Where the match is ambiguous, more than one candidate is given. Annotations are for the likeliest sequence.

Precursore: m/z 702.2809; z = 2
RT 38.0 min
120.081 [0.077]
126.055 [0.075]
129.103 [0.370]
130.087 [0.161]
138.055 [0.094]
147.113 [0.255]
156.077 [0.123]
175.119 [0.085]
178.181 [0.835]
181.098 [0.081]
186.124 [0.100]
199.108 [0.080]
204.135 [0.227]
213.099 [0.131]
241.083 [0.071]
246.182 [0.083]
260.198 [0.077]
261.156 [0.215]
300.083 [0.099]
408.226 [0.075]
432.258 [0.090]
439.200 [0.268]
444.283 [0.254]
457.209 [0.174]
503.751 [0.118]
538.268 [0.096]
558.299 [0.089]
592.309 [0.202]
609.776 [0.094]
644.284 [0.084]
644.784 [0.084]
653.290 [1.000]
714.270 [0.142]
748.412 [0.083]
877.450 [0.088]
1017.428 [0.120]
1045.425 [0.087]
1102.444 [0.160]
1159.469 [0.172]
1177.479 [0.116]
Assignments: y1 at 147.113, y2 at 204.135, y3 at 261.156, y4 at 408.226, y6 at 592.309, y7 at 748.412, y8 at 877.450, y9 2+ at 503.751, y1-H2O at 129.103, y1-NH3 at 130.087, y2-H2O at 186.124, b3-H3PO4 at 300.083, b6-H3PO4 at 714.270, b9-H3PO4 at 1045.425, b10-H3PO4 at 1102.444, b11-H3PO4 at 1159.469, p-H3PO4 2+ at 653.290, imm. F at 120.081
Call: DS(+79.97)DEERPSFGGK (very strong)
PTMs: phosphorylation on S2
Elemental formula: C54H83N16O26P
Monoisotopic mass: 1402.5402 Da
Precursor mass error: +5.0 ppm
Intensity explained: 53%
Backbone bonds with an ion: 8 of 11
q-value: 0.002
Neutral mass: 1402.547 Da

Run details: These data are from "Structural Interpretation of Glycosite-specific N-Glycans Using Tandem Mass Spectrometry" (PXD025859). Conditions of this sample: organism: Mus musculus; material: brain; treatment: fucosidase. The protease used was trypsin. Tandem mass spectra were obtained on Orbitrap Fusion Lumos by means of HCD fragmentation.